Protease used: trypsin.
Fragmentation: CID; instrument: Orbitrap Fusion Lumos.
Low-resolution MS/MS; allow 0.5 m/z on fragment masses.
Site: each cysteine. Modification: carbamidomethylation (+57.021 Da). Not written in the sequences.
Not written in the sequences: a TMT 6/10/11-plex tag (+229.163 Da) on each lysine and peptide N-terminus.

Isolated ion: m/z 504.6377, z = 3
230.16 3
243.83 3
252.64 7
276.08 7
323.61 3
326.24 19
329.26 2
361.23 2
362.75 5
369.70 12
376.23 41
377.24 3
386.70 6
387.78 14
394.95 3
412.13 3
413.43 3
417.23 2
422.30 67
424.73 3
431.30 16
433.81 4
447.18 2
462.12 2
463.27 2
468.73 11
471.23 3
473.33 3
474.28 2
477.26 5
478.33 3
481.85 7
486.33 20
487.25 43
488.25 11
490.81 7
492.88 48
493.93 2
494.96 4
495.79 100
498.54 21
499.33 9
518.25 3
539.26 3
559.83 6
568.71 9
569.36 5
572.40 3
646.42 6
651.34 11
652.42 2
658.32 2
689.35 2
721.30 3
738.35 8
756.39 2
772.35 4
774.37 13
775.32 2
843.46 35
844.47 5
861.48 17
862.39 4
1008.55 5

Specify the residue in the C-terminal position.
Lysine, K.

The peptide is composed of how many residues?
The peptide has 9 residues.

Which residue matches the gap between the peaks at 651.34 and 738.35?
With a residue mass of 87.03, serine (S) matches the gap of 87.01.

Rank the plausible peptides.
VGIFQSFQK
Conf.: almost certain, 99%
Competing matches: none in contention

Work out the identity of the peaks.
252.64 → y2²⁺
326.24 → y3²⁺
329.26 → b1
369.70 → y4²⁺
376.23 → y1
377.24 → y1+i
387.78 → b5²⁺
422.30 → b6-H2O²⁺
431.30 → b6²⁺
433.81 → y5²⁺
471.23 → a3
486.33 → y2-H2O
487.25 → y2-NH3
488.25 → y2-NH3+i
495.79 → b7-H2O²⁺
568.71 → b8²⁺
646.42 → b4
651.34 → y3
652.42 → y3+i
738.35 → y4
774.37 → b5
775.32 → b5+i
843.46 → b6-H2O
861.48 → b6
862.39 → b6+i
1008.55 → b7